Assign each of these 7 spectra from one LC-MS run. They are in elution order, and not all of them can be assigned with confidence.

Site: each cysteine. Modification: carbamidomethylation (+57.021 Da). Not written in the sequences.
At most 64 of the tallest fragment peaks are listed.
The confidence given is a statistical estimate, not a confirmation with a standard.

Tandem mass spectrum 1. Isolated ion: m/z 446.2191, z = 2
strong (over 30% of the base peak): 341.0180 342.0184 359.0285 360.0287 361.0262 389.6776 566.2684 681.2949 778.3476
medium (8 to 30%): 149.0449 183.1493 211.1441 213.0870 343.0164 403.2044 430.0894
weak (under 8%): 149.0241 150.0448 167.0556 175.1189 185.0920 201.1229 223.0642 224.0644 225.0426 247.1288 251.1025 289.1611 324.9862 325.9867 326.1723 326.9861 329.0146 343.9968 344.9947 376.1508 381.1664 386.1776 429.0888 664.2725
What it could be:
1) LPDYNNR, secure
Mass error: -1.1 ppm
Protein: WD and tetratricopeptide repeats protein 1 (WDTC1, Q8N5D0)
Peak annotations: y5 = 681.2949; y6²⁺ = 389.6776; y4 = 566.2684; y6 = 778.3476; a2 = 183.1493; y3 = 403.2044; b2 = 211.1441; y1 = 175.1189; b3 = 326.1723; y2 = 289.1611; y5-NH3 = 664.2725; PDY internal = 376.1508; y3-NH3 = 386.1776; y6-NH3²⁺ = 381.1664

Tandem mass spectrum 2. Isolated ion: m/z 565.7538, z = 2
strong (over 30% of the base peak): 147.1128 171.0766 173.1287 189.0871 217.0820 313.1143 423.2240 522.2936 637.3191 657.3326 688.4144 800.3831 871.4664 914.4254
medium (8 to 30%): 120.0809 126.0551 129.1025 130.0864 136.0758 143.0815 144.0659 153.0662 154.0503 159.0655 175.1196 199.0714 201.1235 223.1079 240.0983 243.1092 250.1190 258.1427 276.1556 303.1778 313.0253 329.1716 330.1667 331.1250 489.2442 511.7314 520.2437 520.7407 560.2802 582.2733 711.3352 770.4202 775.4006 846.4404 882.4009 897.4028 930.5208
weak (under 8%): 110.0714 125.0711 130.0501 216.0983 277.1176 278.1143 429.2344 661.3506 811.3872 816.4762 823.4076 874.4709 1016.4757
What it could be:
1) N[Deamidated]TNYDVFEK, secure
Mass error: +0.2 ppm
Protein: Small ribosomal subunit protein uS15m (MRPS15, P82914)
Peak annotations: y7 = 914.4254; b2 = 217.0820; y5 = 637.3191; y6 = 800.3831; a2 = 189.0871; y4 = 522.2936; y3 = 423.2240; y1 = 147.1128; b3-H2O = 313.1143; y1-H2O = 129.1025; b2-H2O = 199.0714; y2 = 276.1556; y1-NH3 = 130.0864; b3 = 331.1250; y2-H2O = 258.1427; imm(F) = 120.0809; imm(Y) = 136.0758; y7-NH3 = 897.4028; NY-CO internal = 250.1190; FE internal = 277.1176; NY internal = 278.1143; TN internal = 216.0983

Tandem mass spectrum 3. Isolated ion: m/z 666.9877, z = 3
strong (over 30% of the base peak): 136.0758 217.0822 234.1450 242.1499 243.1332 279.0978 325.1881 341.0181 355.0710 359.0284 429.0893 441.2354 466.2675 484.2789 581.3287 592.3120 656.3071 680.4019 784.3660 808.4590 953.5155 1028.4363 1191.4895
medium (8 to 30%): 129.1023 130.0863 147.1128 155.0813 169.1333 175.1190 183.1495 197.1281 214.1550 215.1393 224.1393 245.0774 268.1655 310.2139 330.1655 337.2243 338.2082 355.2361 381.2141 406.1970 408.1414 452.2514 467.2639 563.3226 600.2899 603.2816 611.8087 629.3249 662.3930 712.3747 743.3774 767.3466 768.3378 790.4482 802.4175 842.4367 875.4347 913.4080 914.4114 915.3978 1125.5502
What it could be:
1) QLIEPVQYDEQGM[Oxidation]AFSK, secure
Mass error: +0.4 ppm
Protein: Small ribosomal subunit protein uS9m (MRPS9, P82933)
Peak annotations: y6 = 656.3071; imm(Y) = 136.0758; b4 = 484.2789; b6 = 680.4019; y2 = 234.1450; PVQ internal = 325.1881; b7 = 808.4590; y10 = 1191.4895; b4-H2O = 466.2675; YD internal = 279.0978; y9 = 1028.4363; DE-CO internal = 217.0822; y7 = 784.3660; b8-H2O = 953.5155; b5 = 581.3287; IE internal = 243.1332; b2 = 242.1499; y6-CH4SO = 592.3120; y4 = 452.2514; y1 = 147.1128; b6-H2O = 662.3930; DE internal = 245.0774; b3-NH3 = 338.2082; b3 = 355.2361; y7-NH3 = 767.3466; PV internal = 197.1281; PV-CO internal = 169.1333; y3 = 381.2141; y1-H2O = 129.1023; PVQYD internal = 603.2816; b5-H2O = 563.3226; IE-CO internal = 215.1393; a2 = 214.1550; YDE internal = 408.1414; b7-H2O = 790.4482; b2-H2O = 224.1393; b3-H2O = 337.2243; y8 = 913.4080; y1-NH3 = 130.0863

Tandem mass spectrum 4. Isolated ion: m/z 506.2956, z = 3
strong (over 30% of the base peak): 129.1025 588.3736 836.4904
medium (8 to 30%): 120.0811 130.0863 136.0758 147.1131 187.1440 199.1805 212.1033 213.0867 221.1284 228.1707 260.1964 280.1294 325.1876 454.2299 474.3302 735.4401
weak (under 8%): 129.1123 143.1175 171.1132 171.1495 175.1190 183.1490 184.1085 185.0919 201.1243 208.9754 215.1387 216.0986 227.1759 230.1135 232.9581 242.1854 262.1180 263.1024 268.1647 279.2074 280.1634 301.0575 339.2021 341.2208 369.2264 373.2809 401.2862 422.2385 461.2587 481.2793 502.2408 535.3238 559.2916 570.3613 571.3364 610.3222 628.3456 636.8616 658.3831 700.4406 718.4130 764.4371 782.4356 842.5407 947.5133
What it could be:
1) VKPN[Deamidated]LQTFNTILK, favoured
2) VKPNLQ[Deamidated]TFNTILK, outside chance
The fragments leave the site open.
Protein: Small ribosomal subunit protein mS39 (PTCD3, Q96EY7)
Peak annotations (top candidate): y1-H2O = 129.1025; y7 = 836.4904; y5 = 588.3736; imm(F) = 120.0811; QT-H2O internal = 212.1033; b2 = 228.1707; y6 = 735.4401; y1 = 147.1131; y2 = 260.1964; PN[Deamidated]LQ internal = 454.2299; PN[Deamidated] internal = 213.0867; y4 = 474.3302; y1-NH3 = 130.0863; IL-CO internal = 199.1805; y3²⁺ = 187.1440; y5-H2O = 570.3613; IL internal = 227.1759; y3 = 373.2809; NT internal = 216.0986; y8-NH3 = 947.5133; FN internal = 262.1180; b4-H2O = 422.2385; b7 = 782.4356; b5-H2O = 535.3238; y6-NH3 = 718.4130; b7-H2O = 764.4371; TI internal = 215.1387; y2-H2O = 242.1854; QT internal = 230.1135; b5-H2O²⁺ = 268.1647; PN[Deamidated]-CO internal = 185.0919

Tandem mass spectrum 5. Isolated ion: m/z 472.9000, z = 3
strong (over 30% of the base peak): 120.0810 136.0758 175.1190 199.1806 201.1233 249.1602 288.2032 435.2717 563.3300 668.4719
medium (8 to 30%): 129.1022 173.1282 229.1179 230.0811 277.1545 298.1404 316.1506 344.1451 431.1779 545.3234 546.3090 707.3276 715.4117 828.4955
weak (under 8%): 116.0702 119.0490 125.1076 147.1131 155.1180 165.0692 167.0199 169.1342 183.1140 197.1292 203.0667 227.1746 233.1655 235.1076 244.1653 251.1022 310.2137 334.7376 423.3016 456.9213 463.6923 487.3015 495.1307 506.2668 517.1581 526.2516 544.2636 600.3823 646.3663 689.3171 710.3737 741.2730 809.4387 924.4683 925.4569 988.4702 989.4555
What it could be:
1) LSDLDYM[Oxidation]QFIR, secure
Mass error: +1.9 ppm
Protein: Small ribosomal subunit protein uS9m (MRPS9, P82933)
Peak annotations: y4 = 563.3300; imm(Y) = 136.0758; y3 = 435.2717; y1 = 175.1190; b2 = 201.1233; y2 = 288.2032; imm(F) = 120.0810; a2 = 173.1282; y4-NH3 = 546.3090; b6 = 707.3276; b3 = 316.1506; DL internal = 229.1179; y4-H2O = 545.3234; b3-H2O = 298.1404; SDLD internal = 431.1779; DLD internal = 344.1451; y5-CH4SO = 646.3663; b5 = 544.2636; b6-H2O = 689.3171; SD internal = 203.0667; b5-H2O = 526.2516; b2-H2O = 183.1140

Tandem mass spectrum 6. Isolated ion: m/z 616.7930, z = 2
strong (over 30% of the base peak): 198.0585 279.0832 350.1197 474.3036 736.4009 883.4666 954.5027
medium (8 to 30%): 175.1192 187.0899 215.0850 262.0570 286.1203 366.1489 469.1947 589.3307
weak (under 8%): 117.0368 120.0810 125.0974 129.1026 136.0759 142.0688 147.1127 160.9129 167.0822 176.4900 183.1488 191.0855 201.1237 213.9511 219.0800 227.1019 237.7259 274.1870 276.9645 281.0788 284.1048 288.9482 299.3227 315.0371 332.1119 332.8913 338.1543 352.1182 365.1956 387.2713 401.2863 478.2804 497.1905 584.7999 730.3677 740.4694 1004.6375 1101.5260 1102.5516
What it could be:
1) MM[Oxidation]AFFDSLVR, probable
2) M[Oxidation]MAFFDSLVR, outside chance
The fragments leave the site open.
Mass error: -1.2 ppm
Protein: DDB1- and CUL4-associated factor 5 (DCAF5, Q96JK2)
Peak annotations (top candidate): y8 = 954.5027; b2 = 279.0832; y6 = 736.4009; y7 = 883.4666; b3 = 350.1197; y4 = 474.3036; y5 = 589.3307; b2-CH4SO = 215.0850; y1 = 175.1192; b3-CH4SO = 286.1203; a4 = 469.1947; M[Oxidation]AF internal = 366.1489; M[Oxidation]A internal = 219.0800; b4 = 497.1905; b3-H2O = 332.1119; imm(F) = 120.0810; y2 = 274.1870; M[Oxidation]A-CO internal = 191.0855; y3 = 387.2713; SL internal = 201.1237

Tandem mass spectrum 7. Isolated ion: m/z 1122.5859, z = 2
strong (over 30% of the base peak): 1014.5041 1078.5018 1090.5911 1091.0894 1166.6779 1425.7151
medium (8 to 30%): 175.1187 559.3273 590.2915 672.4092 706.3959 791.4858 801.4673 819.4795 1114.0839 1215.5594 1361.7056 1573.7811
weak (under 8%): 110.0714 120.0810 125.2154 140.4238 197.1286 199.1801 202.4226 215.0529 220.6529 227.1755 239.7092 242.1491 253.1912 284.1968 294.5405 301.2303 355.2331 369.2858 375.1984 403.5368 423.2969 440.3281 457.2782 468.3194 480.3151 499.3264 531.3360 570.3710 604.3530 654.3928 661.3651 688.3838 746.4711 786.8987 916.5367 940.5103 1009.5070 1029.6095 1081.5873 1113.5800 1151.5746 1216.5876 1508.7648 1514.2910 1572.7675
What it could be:
1) LLGLAGFFPLHPMM[Oxidation]ITNAER, uncertain
2) LLGLAGFFPLHPM[Oxidation]MITNAER, uncertain
The fragments leave the site open.
Protein: Small ribosomal subunit protein bS16m (MRPS16, Q9Y3D3)
Peak annotations (top candidate): precursor-CH4SO²⁺ 13C = 1091.0894; y9 = 1078.5018; precursor-CH4SO²⁺ = 1090.5911; y9-CH4SO = 1014.5041; y12 = 1425.7151; b11 = 1166.6779; y12-CH4SO = 1361.7056; b8 = 819.4795; y10 = 1215.5594; y1 = 175.1187; b7 = 672.4092; y5 = 590.2915; precursor-NH3²⁺ = 1114.0839; b8-H2O = 801.4673; a8 = 791.4858; b3 = 284.1968; y13-CH4SO = 1508.7648; y13 = 1572.7675; imm(H) = 110.0714; imm(F) = 120.0810; LGLA internal = 355.2331; b10 = 1029.6095; precursor-H2O²⁺ = 1113.5800; GLA internal = 242.1491; y18²⁺ = 1009.5070; b5 = 468.3194; b9 = 916.5367; y13²⁺ = 786.8987; a2 = 199.1801; b7-H2O = 654.3928; y3 = 375.1984; b2 = 227.1755

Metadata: Organism: Homo sapiens. enzyme=trypsin. Fragmentation = HCD.